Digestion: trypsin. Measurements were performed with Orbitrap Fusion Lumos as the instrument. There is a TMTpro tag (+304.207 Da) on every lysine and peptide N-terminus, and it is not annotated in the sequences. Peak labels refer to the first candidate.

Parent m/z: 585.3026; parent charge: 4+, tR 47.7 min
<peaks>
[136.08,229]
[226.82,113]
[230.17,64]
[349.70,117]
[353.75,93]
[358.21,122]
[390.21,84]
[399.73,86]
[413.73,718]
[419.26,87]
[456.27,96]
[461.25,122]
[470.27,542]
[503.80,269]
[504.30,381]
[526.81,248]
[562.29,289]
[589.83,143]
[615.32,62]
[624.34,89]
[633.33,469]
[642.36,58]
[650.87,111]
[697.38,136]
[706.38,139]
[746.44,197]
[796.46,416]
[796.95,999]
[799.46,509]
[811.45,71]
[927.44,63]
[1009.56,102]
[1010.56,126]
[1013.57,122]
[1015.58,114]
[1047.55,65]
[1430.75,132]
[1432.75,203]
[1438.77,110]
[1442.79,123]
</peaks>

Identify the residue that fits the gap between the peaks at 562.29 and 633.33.
Observed 71.04, residue mass 71.04, matched to alanine (A).

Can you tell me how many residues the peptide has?
A total of 19 residues.

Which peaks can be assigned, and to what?
390.21 -> y3 +QSR; 461.25 -> y4 +A; 562.29 -> y5 +T; 633.33 -> y6 +A; 927.44 -> y8 +MY; 349.70 -> b4++; 413.73 -> b5++ +Q; 470.27 -> b6++ +I; 526.81 -> b7++ +I; 642.36 -> b10++ +GSS; 706.38 -> b11++ +Q; 615.32 -> y6-H2O; 589.83 -> b9-H2O++; 697.38 -> b11-H2O++; 136.08 -> imm(Y)

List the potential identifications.
AANHQIIGSSQMYATAQSR (almost certain)

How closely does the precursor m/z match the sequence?
Using the theoretical m/z of 585.3028, one obtains an error of -0.3 ppm.

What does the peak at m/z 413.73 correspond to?
At m/z 413.73 the ion is b5++, which denotes the first 5 residues (AANHQ), charge 2+.

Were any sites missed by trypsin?
There are none.

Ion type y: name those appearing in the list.
y3, y4, y5, y6 and y8.